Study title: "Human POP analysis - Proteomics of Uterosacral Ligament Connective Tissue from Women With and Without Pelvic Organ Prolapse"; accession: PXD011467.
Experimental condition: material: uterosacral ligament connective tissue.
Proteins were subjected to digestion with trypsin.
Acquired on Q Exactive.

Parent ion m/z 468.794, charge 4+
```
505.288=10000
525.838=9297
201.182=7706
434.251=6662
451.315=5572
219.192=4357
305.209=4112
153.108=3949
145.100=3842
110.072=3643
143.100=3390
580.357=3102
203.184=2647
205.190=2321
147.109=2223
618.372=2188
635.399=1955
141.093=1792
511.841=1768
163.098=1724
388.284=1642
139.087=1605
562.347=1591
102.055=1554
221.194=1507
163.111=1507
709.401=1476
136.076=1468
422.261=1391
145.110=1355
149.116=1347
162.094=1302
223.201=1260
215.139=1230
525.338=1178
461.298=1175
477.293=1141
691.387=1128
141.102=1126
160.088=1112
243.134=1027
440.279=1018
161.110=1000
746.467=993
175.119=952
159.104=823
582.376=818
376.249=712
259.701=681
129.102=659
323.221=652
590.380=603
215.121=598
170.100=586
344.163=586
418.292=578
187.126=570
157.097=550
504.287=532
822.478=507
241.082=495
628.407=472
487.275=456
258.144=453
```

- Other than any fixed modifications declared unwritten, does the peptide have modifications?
  Yes, as follows: an iTRAQ 8-plex tag on the N-terminus, an iTRAQ 8-plex tag on K4 and an iTRAQ 8-plex tag on K8.

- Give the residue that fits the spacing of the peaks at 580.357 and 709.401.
  For a gap of 129.044, the match is glutamate (E), with residue mass 129.043.

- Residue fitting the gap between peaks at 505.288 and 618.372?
  Gap 113.084: leucine or isoleucine (L/I), residue mass 113.084.

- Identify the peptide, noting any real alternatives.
  (+304.21)-EALK(+304.21)LEEK(+304.21) - 0.99

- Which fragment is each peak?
  y1+ +K(+304.21) at 451.315, y2+ +E at 580.357, y3+ +E at 709.401, y4+ +L at 822.478, b1+ +(+304.21)-E at 434.251, b2+ +A at 505.288, b3+ +L at 618.372, b4++ +K(+304.21) at 525.838, b5++ +L at 582.376, y2-H2O+ at 562.347, y3-H2O+ at 691.387, b2-H2O+ at 487.275, a2+ at 477.293, a3+ at 590.380, immonium E at 102.055, tag ion at 305.209

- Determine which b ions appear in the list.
  b1, b2, b3, b4 and b5.

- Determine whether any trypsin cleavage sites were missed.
  Uncut after K4; total 1.

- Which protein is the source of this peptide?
  Complement C3 (C3, P01024), residues 1592 to 1599.